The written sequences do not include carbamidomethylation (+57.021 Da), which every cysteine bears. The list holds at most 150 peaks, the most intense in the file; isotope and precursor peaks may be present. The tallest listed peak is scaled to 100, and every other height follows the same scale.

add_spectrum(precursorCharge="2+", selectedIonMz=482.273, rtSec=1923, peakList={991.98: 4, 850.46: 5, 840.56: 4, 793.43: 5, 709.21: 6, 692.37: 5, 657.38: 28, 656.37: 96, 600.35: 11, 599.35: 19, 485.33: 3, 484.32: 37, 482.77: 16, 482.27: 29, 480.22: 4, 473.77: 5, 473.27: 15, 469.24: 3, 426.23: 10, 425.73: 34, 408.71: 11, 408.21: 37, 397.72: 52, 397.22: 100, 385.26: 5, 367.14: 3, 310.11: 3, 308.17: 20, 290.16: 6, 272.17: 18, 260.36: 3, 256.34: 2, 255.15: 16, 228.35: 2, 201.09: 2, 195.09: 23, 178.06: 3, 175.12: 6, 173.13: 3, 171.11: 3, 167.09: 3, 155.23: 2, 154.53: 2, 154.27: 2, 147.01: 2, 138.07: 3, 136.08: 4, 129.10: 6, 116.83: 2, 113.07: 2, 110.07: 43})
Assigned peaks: 110.07 imm(H), 167.09 GH-CO internal, 171.11 b2, 175.12 y1, 195.09 GH internal, 255.15 y2-NH3, 272.17 y2, 290.16 b3-H2O, 308.17 b3, 310.11 HGD internal, 367.14 GHGD internal, 385.26 y3, 397.22 y7²⁺, 397.72 y7²⁺ iso1, 425.73 y8²⁺, 426.23 y8²⁺ iso1, 473.27 precursor-H2O²⁺, 480.22 b5, 482.27 precursor²⁺, 482.77 precursor²⁺ iso1, 484.32 y4, 485.33 y4 iso1, 599.35 y5, 600.35 y5 iso1, 656.37 y6, 657.38 y6 iso1, 692.37 b7, 793.43 y7, 850.46 y8
Candidate peptides:
1. LGHGDVLPR	99%
PTMs: none
Backbone bonds with an ion: 8 of 8
Protein: Alsin (ALS2, Q96Q42)
Protein positions: 539-547
Taxon: Homo sapiens
Residues whose order the peaks leave open: none

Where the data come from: The biological source of the sample is Homo sapiens. Fragmented by HCD.